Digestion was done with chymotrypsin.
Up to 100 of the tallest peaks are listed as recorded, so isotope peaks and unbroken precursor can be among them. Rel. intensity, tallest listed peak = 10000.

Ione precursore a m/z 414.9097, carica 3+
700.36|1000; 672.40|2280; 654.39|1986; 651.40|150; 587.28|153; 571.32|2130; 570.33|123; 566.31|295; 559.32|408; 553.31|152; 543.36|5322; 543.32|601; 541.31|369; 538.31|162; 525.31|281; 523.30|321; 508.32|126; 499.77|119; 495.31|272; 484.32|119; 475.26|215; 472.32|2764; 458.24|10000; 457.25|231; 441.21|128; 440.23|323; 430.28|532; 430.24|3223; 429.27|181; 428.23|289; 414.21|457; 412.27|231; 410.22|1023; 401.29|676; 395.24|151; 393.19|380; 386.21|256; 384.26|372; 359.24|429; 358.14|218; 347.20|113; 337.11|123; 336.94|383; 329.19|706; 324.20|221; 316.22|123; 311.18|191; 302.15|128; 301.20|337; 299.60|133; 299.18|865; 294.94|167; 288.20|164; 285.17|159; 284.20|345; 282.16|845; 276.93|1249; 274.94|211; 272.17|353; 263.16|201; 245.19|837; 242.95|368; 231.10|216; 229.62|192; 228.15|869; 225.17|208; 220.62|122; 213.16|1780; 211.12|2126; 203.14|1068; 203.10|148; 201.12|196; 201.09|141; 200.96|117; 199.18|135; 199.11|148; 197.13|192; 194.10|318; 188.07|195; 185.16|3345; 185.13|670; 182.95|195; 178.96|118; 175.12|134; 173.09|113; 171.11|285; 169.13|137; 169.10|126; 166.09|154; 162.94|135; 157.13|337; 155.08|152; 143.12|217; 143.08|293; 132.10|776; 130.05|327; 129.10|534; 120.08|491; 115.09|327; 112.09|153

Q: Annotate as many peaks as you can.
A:
- y1, 132.10
- y2, 245.19
- y3, 401.29
- y4, 472.32
- y5, 543.36
- y6, 672.40
- b2, 228.15
- b3, 329.19
- b4, 458.24
- b4 2+, 229.62
- b5, 571.32
- b6, 700.36
- b9 2+, 499.77
- y3-NH3, 384.26
- y6-H2O, 654.39
- b2-NH3, 211.12
- b3-H2O, 311.18
- b4-H2O, 440.23
- b4-NH3, 441.21
- b4-H2O 2+, 220.62
- b5-H2O, 553.31
- a3, 301.20
- a4, 430.24
- a5, 543.32
- int. AA-CO, 115.09
- int. AA, 143.08
- int. EA-CO, 173.09
- int. EA, 201.09
- int. TE-CO, 203.10
- int. TE, 231.10
- int. AAR, 299.18
- int. AARL, 412.27
- int. EAAR, 428.23
- Imm-R-NH3, 112.09

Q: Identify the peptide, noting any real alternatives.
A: ARTEIEAARLL
Assignment confidence: 0.99

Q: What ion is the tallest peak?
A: The ion observed at m/z 458.24 is b4. It represents the first 4 residues (ARTE), charge 1+.

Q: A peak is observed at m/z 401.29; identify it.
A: The annotation at m/z 401.29 is y3, which stands for the last 3 residues (RLL), charge 1+.